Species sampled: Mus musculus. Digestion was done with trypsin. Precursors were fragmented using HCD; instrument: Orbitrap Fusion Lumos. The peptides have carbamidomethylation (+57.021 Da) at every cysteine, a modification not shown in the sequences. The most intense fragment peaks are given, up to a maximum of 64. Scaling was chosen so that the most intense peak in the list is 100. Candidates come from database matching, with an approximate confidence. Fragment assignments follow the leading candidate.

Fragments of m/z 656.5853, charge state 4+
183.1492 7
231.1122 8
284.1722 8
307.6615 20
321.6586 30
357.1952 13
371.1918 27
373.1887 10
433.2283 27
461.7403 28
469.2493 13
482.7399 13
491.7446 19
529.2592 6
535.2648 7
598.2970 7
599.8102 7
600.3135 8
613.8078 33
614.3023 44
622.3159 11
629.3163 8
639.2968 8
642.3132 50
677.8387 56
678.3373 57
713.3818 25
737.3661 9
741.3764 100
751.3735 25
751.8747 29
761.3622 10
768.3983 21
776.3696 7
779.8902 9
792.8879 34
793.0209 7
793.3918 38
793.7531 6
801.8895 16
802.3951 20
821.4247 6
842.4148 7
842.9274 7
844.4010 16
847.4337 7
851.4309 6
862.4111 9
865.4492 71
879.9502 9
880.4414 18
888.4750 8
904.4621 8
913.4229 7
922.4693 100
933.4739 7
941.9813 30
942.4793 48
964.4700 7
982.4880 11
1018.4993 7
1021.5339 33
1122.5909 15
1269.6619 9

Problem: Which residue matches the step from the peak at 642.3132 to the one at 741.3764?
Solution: Subtraction gives 99.0632, which matches the residue mass of valine (V) (99.0684).

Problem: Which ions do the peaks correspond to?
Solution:
284.1722 → y2
469.2493 → y5
598.2970 → y6
768.3983 → y8
865.4492 → y9
433.2283 → y9²⁺
922.4693 → y10
461.7403 → y10²⁺
1021.5339 → y11
1122.5909 → y12
1269.6619 → y13
821.4247 → y16²⁺
941.9813 → y19²⁺
642.3132 → b5
321.6586 → b5²⁺
741.3764 → b6
371.1918 → b6²⁺
982.4880 → b9
491.7446 → b9²⁺
613.8078 → b11²⁺
677.8387 → b12²⁺
751.3735 → b13²⁺
801.8895 → b14²⁺
851.4309 → b15²⁺
879.9502 → b16²⁺
847.4337 → y9-H2O
904.4621 → y10-H2O
933.4739 → y19-NH3²⁺
964.4700 → b9-H2O
482.7399 → b9-H2O²⁺
792.8879 → b14-H2O²⁺
793.3918 → b14-NH3²⁺
842.4148 → b15-H2O²⁺
842.9274 → b15-NH3²⁺
713.3818 → a6
373.1887 → internal PFQ
678.3373 → b12²⁺ M+1
751.8747 → b13²⁺ M+1
802.3951 → b14²⁺ M+1
942.4793 → y19²⁺ M+1

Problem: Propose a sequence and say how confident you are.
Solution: YRGQHVPGSPFQFTVGPLGEGGAHK
Posterior probability: 99%
Alternatives: none in contention

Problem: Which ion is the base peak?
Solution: The signal at m/z 922.4693 corresponds to y10, namely the last 10 residues (GPLGEGGAHK), charge 1+.

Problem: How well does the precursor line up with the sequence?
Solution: That is an error of +1.1 ppm, since the calculated m/z is 656.5846.

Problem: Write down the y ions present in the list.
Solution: y2, y5, y6, y8, y9, y10, y11, y12, y13, y16 and y19.

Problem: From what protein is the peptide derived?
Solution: Filamin-C (Flnc, Q8VHX6), residues 2293 to 2317.